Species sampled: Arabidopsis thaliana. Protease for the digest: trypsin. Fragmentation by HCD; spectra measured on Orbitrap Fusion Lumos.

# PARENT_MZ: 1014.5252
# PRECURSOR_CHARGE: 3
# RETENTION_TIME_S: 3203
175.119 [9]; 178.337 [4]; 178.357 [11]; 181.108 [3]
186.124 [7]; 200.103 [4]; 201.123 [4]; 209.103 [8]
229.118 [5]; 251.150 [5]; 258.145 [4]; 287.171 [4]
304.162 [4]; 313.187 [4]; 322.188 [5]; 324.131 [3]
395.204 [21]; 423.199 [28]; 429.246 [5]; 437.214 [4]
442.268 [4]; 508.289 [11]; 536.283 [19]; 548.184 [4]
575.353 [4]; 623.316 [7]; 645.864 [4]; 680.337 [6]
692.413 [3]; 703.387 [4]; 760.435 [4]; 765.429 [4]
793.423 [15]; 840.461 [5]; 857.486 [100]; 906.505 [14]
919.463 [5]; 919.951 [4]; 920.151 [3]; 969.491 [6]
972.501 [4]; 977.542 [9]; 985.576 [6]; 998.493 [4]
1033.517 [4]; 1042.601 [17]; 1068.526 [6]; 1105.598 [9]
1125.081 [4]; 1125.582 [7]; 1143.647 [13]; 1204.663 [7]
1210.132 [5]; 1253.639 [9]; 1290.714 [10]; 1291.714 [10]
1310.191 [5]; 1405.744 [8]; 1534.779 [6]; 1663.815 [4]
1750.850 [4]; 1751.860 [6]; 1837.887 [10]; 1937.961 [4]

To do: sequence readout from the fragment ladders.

The precursor sits at m/z 1014.5252 with charge 3+, so the neutral mass is 3040.554 Da.

y ladder, read from the C-terminal end, beginning with water plus a proton (19.018):
y1 175.119: +156.101 = R
y? 575.353: +400.234 = a gap, left open
y? 760.435: +185.082 = a gap, perhaps A + N, or G + Q
y? 857.486: +97.051 = P
y? 985.576: +128.090 = K
y? 1042.601: +57.025 = G
y? 1143.647: +101.046 = T
y? 1290.714: +147.067 = F
y? 1405.744: +115.030 = D
y? 1534.779: +129.035 = E
y? 1663.815: +129.036 = E
y? 1750.850: +87.035 = S
y? 1837.887: +87.037 = S
From the final y ion to the whole peptide (MH+): 1203.67 = a gap, left open

The b ladder begins at 1.007 (a proton) and is read from the N-terminus:
b? 423.199: +422.192 = a gap, left open
b? 536.283: +113.084 = L/I
b? 623.316: +87.033 = S
b? 680.337: +57.021 = G
b? 793.423: +113.086 = L/I
b? 906.505: +113.082 = L/I
b? 977.542: +71.037 = A
b? 1105.598: +128.056 = Q
b? 1204.663: +99.065 = V
b? 1291.714: +87.051 = S
b? 1751.860: +460.146 = a gap, left open

Result: {422.192}LSGLLAQVSSEEDFTGKP{185.082}{400.234}R, incomplete where a mass is shown. Each L may be isoleucine.

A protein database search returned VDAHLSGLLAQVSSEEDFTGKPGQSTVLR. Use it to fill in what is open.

422.192: VDAH, 422.191 by calculation
185.082: GQ, 185.080 by calculation
400.234: STVL, 400.232 by calculation
Total: 3040.547 Da calculated, 3040.554 Da from the precursor.

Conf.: 99%
Identified fragments: y1+ 175.12, internal AH-CO 181.11, internal GK 186.12, internal AQ 200.10, internal LS 201.12, internal AH 209.10, internal HL 251.15, a3+ 258.15, internal TGK 287.17, internal LAQ 313.19, internal AHL 322.19, internal DAH 324.13, a4+ 395.20, b4+ 423.20, y8++ 429.25, internal DAHL 437.21, a5+ 508.29, b5+ 536.28, y5+ 575.35, b6+ 623.32, y12++ 645.86, b7+ 680.34, y13++ 703.39, y7+ 760.44, a8+ 765.43, b8+ 793.42, y8-NH3+ 840.46, y8+ 857.49, b9+ 906.51, y17++ 919.46, b10+ 977.54, y9+ 985.58, y10+ 1042.60, y20++ 1068.53, b11+ 1105.60, y21++ 1125.08, y21++ isotope 1125.58, y11+ 1143.65, b12+ 1204.66, y23++ 1210.13, y24++ 1253.64, y12+ 1290.71, b13+ 1291.71, y25++ 1310.19, y13+ 1405.74, y14+ 1534.78, y15+ 1663.82, y16+ 1750.85, b17+ 1751.86, y17+ 1837.89